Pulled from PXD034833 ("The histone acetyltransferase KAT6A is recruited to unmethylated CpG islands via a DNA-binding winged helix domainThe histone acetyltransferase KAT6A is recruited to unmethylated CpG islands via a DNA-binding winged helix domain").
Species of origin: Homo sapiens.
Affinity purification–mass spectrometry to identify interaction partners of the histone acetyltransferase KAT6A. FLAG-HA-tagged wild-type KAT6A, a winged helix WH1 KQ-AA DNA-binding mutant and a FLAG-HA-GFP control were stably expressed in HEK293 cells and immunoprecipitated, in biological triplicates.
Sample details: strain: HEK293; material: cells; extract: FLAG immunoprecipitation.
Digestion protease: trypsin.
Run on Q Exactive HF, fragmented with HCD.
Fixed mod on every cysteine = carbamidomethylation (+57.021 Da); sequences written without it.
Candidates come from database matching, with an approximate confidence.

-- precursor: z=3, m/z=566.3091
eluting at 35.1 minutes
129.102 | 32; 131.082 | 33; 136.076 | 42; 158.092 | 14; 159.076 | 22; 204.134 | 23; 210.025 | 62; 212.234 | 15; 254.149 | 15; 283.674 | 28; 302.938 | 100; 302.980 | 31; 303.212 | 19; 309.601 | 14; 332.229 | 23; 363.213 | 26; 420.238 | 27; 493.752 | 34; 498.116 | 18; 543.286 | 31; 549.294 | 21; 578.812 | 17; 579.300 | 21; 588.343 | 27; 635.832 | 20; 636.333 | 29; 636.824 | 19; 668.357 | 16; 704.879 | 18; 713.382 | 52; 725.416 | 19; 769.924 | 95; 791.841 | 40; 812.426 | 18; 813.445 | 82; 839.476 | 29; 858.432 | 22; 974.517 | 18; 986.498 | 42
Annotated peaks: y2 (204.134) | y3 (332.229) | y5 2+ (283.674) | y7 (858.432) | y9 2+ (543.286) | y12 2+ (713.382) | y13 2+ (769.924) | y14 2+ (813.445) | b2 (159.076) | b7 (725.416) | b7 2+ (363.213) | b8 (839.476) | b8 2+ (420.238) | y1-H2O (129.102) | y12-NH3 2+ (704.879) | b3-H2O (254.149) | a2 (131.082) | imm. Y (136.076)
Best candidate: ASLSRPLNYEPHKGK
Confidence: near certain
Modified residues: none
Mass error: -0.1 ppm
Intensity explained: 51%
Bond coverage: 9 of 14
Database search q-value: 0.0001
From protein: Nucleolar and spindle-associated protein 1 (NUSAP1, Q9BXS6)
Position in protein: 362-376
Precursor neutral mass: 1695.905 Da